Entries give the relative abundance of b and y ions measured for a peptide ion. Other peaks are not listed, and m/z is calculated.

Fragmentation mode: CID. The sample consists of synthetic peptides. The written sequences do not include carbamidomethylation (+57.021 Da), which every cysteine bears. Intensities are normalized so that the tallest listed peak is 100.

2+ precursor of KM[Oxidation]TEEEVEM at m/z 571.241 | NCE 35
276.138 1 b2
279.101 21 y2
377.185 2 b3
378.169 6 y3
382.660 2 b6++
432.194 16 b7++
496.716 67 b8++
506.228 8 b4
507.212 10 y4
635.271 9 b5
636.255 6 y5
764.313 21 b6
765.297 8 y6
863.382 100 b7
866.345 2 y7
992.424 87 b8

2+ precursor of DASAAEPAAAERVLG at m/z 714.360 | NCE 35
345.140 2 b4
416.178 6 b5
444.293 5 y4
545.220 22 b6
570.768 12 b12++
573.336 7 y5
577.812 2 y12++
620.302 29 b13++
621.328 22 y13++
644.373 10 y6
656.846 3 y14++
676.844 100 b14++
784.347 7 b9
786.447 2 y8
855.384 5 b10
883.500 64 y9
984.427 3 b11
1012.542 15 y10
1083.579 8 y11
1140.528 3 b12
1154.616 1 y12
1239.596 10 b13

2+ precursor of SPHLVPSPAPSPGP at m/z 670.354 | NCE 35
270.145 66 y3
322.151 1 b3
357.177 2 y4
359.698 1 b7++
435.235 9 b4
454.230 47 y5
492.269 1 b10++
525.267 4 y6
534.303 67 b5
535.785 3 b11++
578.311 7 y12++
584.311 5 b12++
612.822 43 b13++
622.320 30 y7
626.838 13 y13++
631.356 6 b6
709.352 3 y8
718.388 11 b7
806.404 100 y9
815.441 2 b8
886.478 93 b9
905.473 11 y10
983.531 3 b10
1018.557 2 y11
1070.563 94 b11
1224.637 6 b13

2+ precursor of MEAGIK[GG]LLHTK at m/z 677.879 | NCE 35
248.160 14 y2
261.090 13 b2
332.127 11 b3
372.689 2 b6++
385.219 25 y3
389.149 8 b4
427.266 5 y6++
483.808 11 y7++
498.303 25 y4
502.233 9 b5
512.319 21 y8++
547.838 100 y9++
554.303 1 b9++
604.826 5 b10++
611.388 35 y5
612.359 22 y10++
744.371 12 b6
853.525 68 y6
857.455 12 b7
966.609 10 y7
970.539 26 b8
1023.631 27 y8
1094.668 21 y9
1107.598 29 b9
1208.646 7 b10
1223.711 3 y10

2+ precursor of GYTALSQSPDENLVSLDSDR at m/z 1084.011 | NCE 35
322.140 2 b3
377.178 14 y3
393.177 2 b4
492.205 20 y4
506.261 8 b5
574.283 1 y10++
593.293 8 b6
605.289 12 y5
631.797 3 y11++
680.323 6 y12++
692.321 95 y6
721.352 7 b7
723.839 3 y13++
787.868 3 y14++
791.389 35 y7
808.384 25 b8
831.384 12 y15++
887.926 10 y16++
904.473 16 y8
905.436 8 b9
923.445 4 y17++
973.969 6 y18++
1018.516 18 y9
1020.463 27 b10
1147.559 9 y10
1149.506 7 b11
1262.586 7 y11
1263.549 8 b12
1359.639 100 y12
1376.633 5 b13
1446.671 62 y13
1475.701 32 b14
1562.733 5 b15
1574.729 12 y14
1661.761 35 y15
1675.817 9 b16
1774.845 7 y16
1790.844 6 b17
1992.903 5 b19